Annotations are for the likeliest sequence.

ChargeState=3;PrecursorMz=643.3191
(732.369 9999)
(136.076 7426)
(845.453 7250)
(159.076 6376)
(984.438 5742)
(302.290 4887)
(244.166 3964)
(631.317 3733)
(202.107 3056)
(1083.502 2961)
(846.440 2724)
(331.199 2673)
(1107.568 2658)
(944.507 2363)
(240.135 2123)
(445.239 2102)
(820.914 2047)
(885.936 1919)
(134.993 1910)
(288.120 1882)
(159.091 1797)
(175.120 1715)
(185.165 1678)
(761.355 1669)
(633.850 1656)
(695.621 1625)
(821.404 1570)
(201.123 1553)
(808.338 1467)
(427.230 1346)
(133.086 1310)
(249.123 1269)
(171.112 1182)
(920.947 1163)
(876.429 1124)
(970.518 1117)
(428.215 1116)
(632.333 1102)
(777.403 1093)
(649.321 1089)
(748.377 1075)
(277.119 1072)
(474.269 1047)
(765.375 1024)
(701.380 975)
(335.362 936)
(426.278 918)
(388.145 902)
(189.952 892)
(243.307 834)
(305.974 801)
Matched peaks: 244.166 y2; 331.199 y3; 445.239 y4; 631.317 y5; 732.369 y6; 845.453 y7; 944.507 y8; 1107.568 y9; 820.914 y13²⁺; 920.947 y15²⁺; 159.076 b2; 288.120 b3; 984.438 b8; 1083.502 b9; 649.321 b11²⁺; 427.230 y4-H2O; 428.215 y4-NH3; 876.429 y14-H2O²⁺; 249.123 int. EF-CO; 277.119 int. EF; 136.076 imm. Y; 159.091 imm. W
Matches: {"SAEFEEKYVITWNSPK": "very high, 99%"}
Chemical formula: C89H130N20O28; Calculated monoisotopic mass: 1926.9363 Da; Intensity explained: 61%; Backbone bonds with an ion: 11 of 15; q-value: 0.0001; Protein's organism: Ectocarpus siliculosus; Stretches of unproven order: F4-K7, P15-K16

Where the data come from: The sample was taken from Ectocarpus siliculosus. Sample conditions: strain: Ec32; material: histones from isolated nuclei; extract: acid-extracted histones, SDS-PAGE gel band, protease digest. The peptides come from proteins digested with trypsin. The measurements used Q Exactive HF-X as the mass spectrometer and HCD for fragmentation.